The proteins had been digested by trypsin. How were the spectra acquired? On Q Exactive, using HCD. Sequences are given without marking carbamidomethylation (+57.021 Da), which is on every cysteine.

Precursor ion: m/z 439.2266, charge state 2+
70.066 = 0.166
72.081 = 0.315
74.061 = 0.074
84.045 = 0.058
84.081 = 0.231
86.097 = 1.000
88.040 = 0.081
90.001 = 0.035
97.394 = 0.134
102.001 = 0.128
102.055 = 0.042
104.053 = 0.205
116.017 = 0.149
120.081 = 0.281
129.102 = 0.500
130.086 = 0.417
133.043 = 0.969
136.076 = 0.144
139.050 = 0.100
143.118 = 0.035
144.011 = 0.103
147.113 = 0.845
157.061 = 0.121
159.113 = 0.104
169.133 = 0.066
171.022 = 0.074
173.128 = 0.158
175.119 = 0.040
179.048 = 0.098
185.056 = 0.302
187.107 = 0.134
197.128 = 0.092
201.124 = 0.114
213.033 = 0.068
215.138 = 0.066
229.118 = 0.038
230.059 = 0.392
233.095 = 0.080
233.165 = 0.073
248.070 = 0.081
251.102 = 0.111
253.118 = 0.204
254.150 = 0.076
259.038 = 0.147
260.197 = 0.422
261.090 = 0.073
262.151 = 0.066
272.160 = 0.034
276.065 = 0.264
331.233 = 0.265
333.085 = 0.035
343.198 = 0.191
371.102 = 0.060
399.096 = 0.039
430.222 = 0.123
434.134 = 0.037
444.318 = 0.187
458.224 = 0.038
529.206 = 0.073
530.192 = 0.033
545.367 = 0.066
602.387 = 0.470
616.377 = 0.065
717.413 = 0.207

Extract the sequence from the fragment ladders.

The neutral mass of the precursor (m/z 439.2266, 2+) is 876.439 Da.

y series (read from the C-terminus; start 19.018, water plus a proton):
y1 147.113: +128.095 = K
y2 260.197: +113.084 = L/I
y3 331.233: +71.036 = A
y4 444.318: +113.085 = L/I
y5 545.367: +101.049 = T
y6 602.387: +57.020 = G
y7 717.413: +115.026 = D
From the final y ion to the whole peptide (MH+): 160.03 = C(+57.02)

From a start of one proton (1.007), the b ions read from the N-terminal end:
b2 276.065: +275.058 = a gap that could be C(+57.02) + D
b3 333.085: +57.020 = G
b4 434.134: +101.049 = T

The spectrum matches CDGTLALK, whose calculated mass is 876.438 Da. Note that the steps do not separate L from I.

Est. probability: 99%
Fragment ions:
147.113  y1
260.197  y2
331.233  y3
444.318  y4
545.367  y5
602.387  y6
717.413  y7
276.065  b2
333.085  b3
434.134  b4
129.102  y1-H2O
130.086  y1-NH3
529.206  b5-H2O
133.043  a1
248.070  a2
430.222  prec-H2O^2
197.128  int(TL-H2O)
215.138  int(TL)
254.150  int(GTL-H2O)
272.160  int(GTL)
343.198  int(GTLA)
74.061  imm. T
84.081  imm. K-NH3
86.097  imm. L/I
88.040  imm. D